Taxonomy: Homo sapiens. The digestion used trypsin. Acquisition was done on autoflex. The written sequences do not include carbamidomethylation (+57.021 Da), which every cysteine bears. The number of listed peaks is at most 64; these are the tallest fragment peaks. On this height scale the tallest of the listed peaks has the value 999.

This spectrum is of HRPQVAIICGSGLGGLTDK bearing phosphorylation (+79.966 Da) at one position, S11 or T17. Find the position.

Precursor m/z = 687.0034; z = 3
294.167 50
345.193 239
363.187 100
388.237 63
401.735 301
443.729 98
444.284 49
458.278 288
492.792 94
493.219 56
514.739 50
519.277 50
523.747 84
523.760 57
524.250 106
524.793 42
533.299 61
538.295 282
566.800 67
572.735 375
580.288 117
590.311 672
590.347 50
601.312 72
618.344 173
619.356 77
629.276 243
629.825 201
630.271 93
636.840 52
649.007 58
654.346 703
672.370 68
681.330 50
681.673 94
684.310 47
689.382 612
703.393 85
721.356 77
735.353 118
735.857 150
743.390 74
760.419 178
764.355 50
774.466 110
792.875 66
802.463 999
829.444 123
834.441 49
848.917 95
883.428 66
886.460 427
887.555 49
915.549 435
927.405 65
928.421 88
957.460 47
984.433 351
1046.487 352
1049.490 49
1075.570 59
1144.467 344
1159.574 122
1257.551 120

Site: S11. Peptide: HRPQVAIICGS(+79.97)GLGGLTDK. The observation of y6 at 590.311, b13²⁺ at 735.353 and y8 at 760.419 is consistent with S11 and inconsistent with T17.

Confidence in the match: 99%
Labelled peaks:
mz,ion
802.463,b7
654.346,p-H3PO4³⁺
590.311,y6
689.382,b6
915.549,b8
886.460,y10-H3PO4
572.735,y11²⁺
1046.487,y11-H3PO4
984.433,y10
1144.467,y11
401.735,b7²⁺
458.278,b8²⁺
538.295,b9²⁺
629.276,y12²⁺
345.193,b6²⁺
629.825,b12-H3PO4²⁺
760.419,y8
618.344,b5
735.857,b13²⁺+i
829.444,y9-H3PO4
1159.574,y12-H3PO4
1257.551,y12
735.353,b13²⁺
580.288,y12-H3PO4²⁺
774.466,a7
524.250,y11-H3PO4²⁺+i
363.187,y3
443.729,y10-H3PO4²⁺
848.917,b16²⁺
703.393,y7
523.747,y11-H3PO4²⁺
743.390,y8-NH3
601.312,b5-NH3
566.800,b10²⁺
883.428,y17²⁺
927.405,y9
1075.570,b9
636.840,y13-H3PO4²⁺
681.330,p-NH3³⁺
519.277,b4
590.347,a5
294.167,b2
887.555,a8
834.441,y17-H3PO4²⁺